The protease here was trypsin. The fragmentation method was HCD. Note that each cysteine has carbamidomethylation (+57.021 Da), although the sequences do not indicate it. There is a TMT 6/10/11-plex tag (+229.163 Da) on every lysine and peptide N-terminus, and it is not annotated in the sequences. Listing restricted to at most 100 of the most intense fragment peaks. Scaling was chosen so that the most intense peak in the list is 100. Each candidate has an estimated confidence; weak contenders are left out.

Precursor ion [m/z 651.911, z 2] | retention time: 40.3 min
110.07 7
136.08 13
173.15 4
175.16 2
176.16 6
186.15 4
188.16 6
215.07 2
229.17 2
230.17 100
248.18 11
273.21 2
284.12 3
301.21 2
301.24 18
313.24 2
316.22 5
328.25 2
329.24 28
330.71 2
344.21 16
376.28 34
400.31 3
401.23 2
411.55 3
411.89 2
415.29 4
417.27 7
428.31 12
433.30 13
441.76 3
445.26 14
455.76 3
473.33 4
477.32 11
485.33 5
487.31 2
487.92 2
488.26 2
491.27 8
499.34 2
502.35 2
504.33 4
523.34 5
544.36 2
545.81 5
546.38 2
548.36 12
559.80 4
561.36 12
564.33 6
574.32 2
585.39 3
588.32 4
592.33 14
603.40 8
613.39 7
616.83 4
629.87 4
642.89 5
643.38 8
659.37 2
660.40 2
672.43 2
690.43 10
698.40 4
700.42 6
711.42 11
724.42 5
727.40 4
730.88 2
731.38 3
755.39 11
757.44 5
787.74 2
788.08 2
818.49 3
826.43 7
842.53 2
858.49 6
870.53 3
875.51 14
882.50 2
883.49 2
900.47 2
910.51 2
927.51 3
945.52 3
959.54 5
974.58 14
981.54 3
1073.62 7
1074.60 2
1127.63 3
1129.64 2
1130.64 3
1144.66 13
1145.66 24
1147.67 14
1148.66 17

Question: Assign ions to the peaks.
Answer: {"y1+ +K": 376.28, "y2+ +G": 433.30, "y3+ +L": 546.38, "y4+ +G": 603.40, "y5+ +S": 690.43, "y6+ +Q": 818.49, "y7+ +G": 875.51, "y8+ +V": 974.58, "b1+ +V": 329.24, "b2+ +V": 428.31, "b3+ +G": 485.33, "b4+ +Q": 613.39, "b5+ +S": 700.42, "b6+ +G": 757.44, "b7+ +L": 870.53, "y2-H2O+": 415.29, "y4-H2O+": 585.39, "y5-H2O+": 672.43, "y6-NH3++": 401.23, "y7-NH3+": 858.49, "a1+": 301.24, "a2+": 400.31, "a7+": 842.53, "cleaved tag": 230.17}

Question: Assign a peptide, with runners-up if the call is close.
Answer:
* VVGQSGLGK - near certain

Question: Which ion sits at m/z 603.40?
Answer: m/z: 603.40 | Ion: y4+ | Description: the last 4 residues (GLGK), charge 1+